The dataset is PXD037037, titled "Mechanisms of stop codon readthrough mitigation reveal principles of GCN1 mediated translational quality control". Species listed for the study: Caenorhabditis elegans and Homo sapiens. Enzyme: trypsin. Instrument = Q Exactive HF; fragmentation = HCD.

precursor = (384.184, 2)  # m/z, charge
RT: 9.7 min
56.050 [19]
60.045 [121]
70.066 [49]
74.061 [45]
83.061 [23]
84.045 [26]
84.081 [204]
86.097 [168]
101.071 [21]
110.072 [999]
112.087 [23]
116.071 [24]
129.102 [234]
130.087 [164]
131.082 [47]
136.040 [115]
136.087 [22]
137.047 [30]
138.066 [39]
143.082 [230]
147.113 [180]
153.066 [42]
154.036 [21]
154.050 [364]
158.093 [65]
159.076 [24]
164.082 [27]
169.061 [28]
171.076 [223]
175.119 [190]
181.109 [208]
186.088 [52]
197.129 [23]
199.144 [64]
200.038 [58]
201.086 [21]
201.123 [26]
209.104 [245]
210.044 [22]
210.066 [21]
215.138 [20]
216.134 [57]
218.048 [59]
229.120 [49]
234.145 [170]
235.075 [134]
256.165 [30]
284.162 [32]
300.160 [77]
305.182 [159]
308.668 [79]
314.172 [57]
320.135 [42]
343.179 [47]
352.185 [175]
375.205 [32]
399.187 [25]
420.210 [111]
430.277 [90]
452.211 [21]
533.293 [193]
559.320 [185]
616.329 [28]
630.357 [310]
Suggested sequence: SM[Oxidation]LDASK (0.99)
Modified residues: oxidation on M2 | Calculated mass: 766.3531 Da | Share of listed intensity explained: 36% | Bonds covered: 5 of 6 | Precursor neutral mass: 766.353 Da
Fragment matches: 147.113 is y1, 234.145 is y2, 305.182 is y3, 420.210 is y4, 533.293 is y5, 235.075 is b2, 129.102 is y1-H2O, 130.087 is y1-NH3, 216.134 is y2-H2O, 616.329 is y6-CH4SO, 171.076 is b2-CH4SO, 284.162 is b3-CH4SO, 399.187 is b4-CH4SO, 60.045 is a1, 352.185 is precursor-CH4SO++, 84.081 is K-NH3 immonium, 86.097 is L/I immonium